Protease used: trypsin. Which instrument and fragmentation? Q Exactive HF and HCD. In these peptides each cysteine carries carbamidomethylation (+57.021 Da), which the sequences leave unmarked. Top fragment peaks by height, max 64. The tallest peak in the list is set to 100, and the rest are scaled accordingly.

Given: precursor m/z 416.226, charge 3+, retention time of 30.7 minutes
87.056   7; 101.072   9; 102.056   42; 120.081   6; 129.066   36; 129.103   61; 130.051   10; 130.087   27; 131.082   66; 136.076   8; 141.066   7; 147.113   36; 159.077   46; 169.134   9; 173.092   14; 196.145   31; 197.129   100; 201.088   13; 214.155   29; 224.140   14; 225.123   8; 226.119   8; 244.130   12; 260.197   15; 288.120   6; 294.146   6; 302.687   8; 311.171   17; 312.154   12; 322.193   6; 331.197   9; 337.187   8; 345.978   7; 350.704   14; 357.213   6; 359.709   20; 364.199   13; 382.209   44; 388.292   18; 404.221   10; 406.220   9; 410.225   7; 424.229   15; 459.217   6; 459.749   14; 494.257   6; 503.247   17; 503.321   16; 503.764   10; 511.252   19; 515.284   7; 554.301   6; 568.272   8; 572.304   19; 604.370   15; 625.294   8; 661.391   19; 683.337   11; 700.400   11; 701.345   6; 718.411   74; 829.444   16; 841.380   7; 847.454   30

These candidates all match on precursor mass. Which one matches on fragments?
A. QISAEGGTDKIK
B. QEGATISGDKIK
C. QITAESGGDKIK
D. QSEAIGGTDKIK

Final answer: A, QISAEGGTDKIK.

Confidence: confident, 99%
Identified fragments: y1 = 147.11, y2 = 260.20, y3 = 388.29, y4 = 503.32, y5 = 604.37, y5^2 = 302.69, y6 = 661.39, y6^2 = 331.20, y7 = 718.41, y7^2 = 359.71, y8 = 847.45, y8^2 = 424.23, y9^2 = 459.75, y1-H2O = 129.10, y1-NH3 = 130.09, y6-H2O^2 = 322.19, y7-H2O = 700.40, y7-H2O^2 = 350.70, y8-H2O = 829.44, y10-H2O^2 = 494.26, b2-H2O = 224.14, b2-NH3 = 225.12, b3-H2O = 311.17, b3-NH3 = 312.15, b4-H2O = 382.21, b5-H2O = 511.25, b6-H2O = 568.27, b7-H2O = 625.29, a1 = 101.07, a2 = 214.16, parent-H2O^3 = 410.23, int. SA-CO = 131.08, int. SA-H2O = 141.07, int. SA = 159.08, int. AE-CO = 173.09, int. AE = 201.09, int. DK = 244.13, int. SAE = 288.12, int. DKI = 357.21, imm(E) = 102.06